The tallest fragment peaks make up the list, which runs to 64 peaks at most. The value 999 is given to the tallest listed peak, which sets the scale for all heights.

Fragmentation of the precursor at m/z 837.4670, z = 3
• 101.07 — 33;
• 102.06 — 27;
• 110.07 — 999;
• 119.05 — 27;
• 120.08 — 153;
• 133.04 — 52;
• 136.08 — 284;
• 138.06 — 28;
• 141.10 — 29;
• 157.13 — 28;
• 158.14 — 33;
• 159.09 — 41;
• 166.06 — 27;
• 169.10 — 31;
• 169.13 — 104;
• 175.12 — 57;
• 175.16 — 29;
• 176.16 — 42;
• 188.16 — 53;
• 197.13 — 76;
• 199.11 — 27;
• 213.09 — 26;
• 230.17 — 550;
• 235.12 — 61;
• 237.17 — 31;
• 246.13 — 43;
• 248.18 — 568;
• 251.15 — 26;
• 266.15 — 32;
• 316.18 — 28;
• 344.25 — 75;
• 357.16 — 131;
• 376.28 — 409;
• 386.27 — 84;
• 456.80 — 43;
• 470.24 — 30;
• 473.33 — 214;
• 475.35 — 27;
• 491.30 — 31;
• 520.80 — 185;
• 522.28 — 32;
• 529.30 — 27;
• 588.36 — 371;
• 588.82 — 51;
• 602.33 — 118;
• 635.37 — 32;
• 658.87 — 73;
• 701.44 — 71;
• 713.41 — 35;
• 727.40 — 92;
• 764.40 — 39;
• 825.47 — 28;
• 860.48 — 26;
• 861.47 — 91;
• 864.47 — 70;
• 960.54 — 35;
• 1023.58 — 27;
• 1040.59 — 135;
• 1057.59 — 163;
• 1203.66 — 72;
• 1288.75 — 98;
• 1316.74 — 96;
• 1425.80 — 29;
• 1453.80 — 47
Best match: [TMT6plex]-RPIELSDYIHPVC[Carbamidomethyl]LPDK[TMT6plex]
Confidence: confident, 99%
Calculated monoisotopic mass: 2509.3769 Da
Mass error: +0.9 ppm
Explained peaks: imm. E 102.06; imm. H 110.07; imm. C(cam) 133.04; imm. Y 136.08; int. PV-CO 169.13; int. PV 197.13; int. PD 213.09; tag ion 230.17; int. HP 235.12; int. IH 251.15; int. PVC[Carbamidomethyl] 357.16; y1 376.28; b1 386.27; int. PVC[Carbamidomethyl]L 470.24; y2 491.30; b7^2 520.80; y7^2 529.30; y3 588.36; y8-H2O^2 588.82; b8^2 602.33; b9^2 658.87; y4 701.44; b10^2 727.40; b12^2 825.47; y5 861.47; y6 960.54; b7-NH3 1023.58; b7 1040.59; y7 1057.59; b8 1203.66; a9 1288.75; b9 1316.74; a10 1425.80; b10 1453.80

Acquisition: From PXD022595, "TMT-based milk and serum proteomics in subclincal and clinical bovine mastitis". The sample originates from Bos taurus. Naturally occurring bovine mastitis was studied by quantifying milk and serum proteome changes in healthy cows, cows with subclinical mastitis and cows with clinical mastitis. Samples from individual cows were TMT sixplex labelled together with a pooled internal standard and analysed by shotgun LC-MS/MS; these runs are the serum sets. Conditions of this sample: material: serum. Cleaved with trypsin. The instrument used was Q Exactive.